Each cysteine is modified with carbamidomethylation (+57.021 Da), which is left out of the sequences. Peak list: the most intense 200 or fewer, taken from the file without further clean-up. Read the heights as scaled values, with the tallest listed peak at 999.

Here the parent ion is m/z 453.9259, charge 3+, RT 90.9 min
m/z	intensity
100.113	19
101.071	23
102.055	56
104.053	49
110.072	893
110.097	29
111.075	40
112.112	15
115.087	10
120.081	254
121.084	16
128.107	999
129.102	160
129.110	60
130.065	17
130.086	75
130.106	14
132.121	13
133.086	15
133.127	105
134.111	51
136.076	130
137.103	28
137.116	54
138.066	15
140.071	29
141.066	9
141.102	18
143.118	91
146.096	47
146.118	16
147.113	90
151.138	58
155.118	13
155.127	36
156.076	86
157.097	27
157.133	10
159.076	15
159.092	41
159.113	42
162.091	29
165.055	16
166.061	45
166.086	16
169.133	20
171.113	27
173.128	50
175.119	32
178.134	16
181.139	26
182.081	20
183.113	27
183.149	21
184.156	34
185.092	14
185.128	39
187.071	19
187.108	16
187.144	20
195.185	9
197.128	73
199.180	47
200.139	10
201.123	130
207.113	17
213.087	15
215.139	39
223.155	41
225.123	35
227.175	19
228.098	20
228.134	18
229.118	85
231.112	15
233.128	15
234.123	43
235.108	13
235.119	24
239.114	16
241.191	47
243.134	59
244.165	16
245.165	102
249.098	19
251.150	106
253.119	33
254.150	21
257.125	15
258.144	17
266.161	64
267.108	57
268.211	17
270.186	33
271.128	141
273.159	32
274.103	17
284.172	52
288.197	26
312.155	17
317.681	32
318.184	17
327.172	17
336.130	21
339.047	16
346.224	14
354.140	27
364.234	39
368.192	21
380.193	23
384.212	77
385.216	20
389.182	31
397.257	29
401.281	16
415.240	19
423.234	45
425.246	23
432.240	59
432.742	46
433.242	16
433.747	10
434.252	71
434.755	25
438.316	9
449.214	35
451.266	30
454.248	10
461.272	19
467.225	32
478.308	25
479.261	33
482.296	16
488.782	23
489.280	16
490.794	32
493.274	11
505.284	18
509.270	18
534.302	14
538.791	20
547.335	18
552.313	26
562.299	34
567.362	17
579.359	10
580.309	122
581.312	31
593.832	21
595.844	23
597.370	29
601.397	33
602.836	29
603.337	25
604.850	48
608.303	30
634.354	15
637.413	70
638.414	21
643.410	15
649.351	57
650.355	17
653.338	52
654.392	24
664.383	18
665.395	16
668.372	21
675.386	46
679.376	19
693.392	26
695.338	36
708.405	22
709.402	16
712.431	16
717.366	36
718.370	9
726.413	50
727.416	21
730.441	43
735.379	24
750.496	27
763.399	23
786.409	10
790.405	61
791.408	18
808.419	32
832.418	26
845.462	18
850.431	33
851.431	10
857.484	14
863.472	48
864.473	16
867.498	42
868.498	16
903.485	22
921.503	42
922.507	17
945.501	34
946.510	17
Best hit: [Acetyl]-LDLIHESILHK (99%)
Mods: acetylation on the N-terminus
Formula: C62H102N16O18
Monoisotopic mass: 1358.7558 Da
Precursor mass error: +0.1 ppm
Cleavages seen: 10 of 10
Source protein: Eukaryotic translation initiation factor 4 gamma 2 (EIF4G2, P78344)
Precursor neutral mass: 1358.756 Da
Order not fixed by the main ion series: none
Interpreted peaks: E immonium (102.055), H immonium (110.072), H immonium iso1 (111.075), a1 (128.107), y1-H2O (129.102), a1 iso1 (129.110), y1-NH3 (130.086), y1 (147.113), SI-CO internal (173.128), SI-H2O internal (183.113), LI-CO internal (199.180), SI internal (201.123), IH-CO internal (223.155), LI internal (227.175), DL internal (229.118), HE-CO internal (239.114), a2 (243.134), HE-H2O internal (249.098), IH internal (251.150), b2-H2O (253.119), y2-H2O (266.161), HE internal (267.108), b2 (271.128), y2 (284.172), b5++ (317.681), b5++ iso1 (318.184), HES-H2O internal (336.130), HES internal (354.140), LIH internal (364.234), IHE internal (380.193), b3 (384.212), b3 iso1 (385.216), y3 (397.257), y7-H2O++ (423.234), y7++ (432.240), y7++ iso1 (432.742), y7++ iso2 (433.242), y7++ iso3 (433.747), SILH internal (451.266), IHES internal (467.225), DLIH internal (479.261), y8++ (488.782), y8++ iso1 (489.280), LIHE internal (493.274), y5-H2O (579.359), y10-H2O++ (593.832), y5 (597.370), y10++ (602.836), y10++ iso1 (603.337), b5 (634.354), y6-H2O (708.405), y6-H2O iso1 (709.402), y6 (726.413), y6 iso1 (727.416), b6 (763.399), b7-H2O (832.418), y7-H2O (845.462), b7 (850.431), b7 iso1 (851.431), y7 (863.472), y7 iso1 (864.473), b8-H2O (945.501), b8-H2O iso1 (946.510)

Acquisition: The origin of the sample is Homo sapiens. Experimental condition: strain: SH-SY5Y; material: cells; genotype: tetracycline-inducible TrkA expression, induced; treatment: NGF, unstimulated control (SILAC mix); method: Q Exactive, triple SILAC labelling; extract: whole proteome, fractionated; silac time points: 0, 24, 48 h; fraction: F3. Proteolysis: trypsin. Method used for fragmentation: HCD.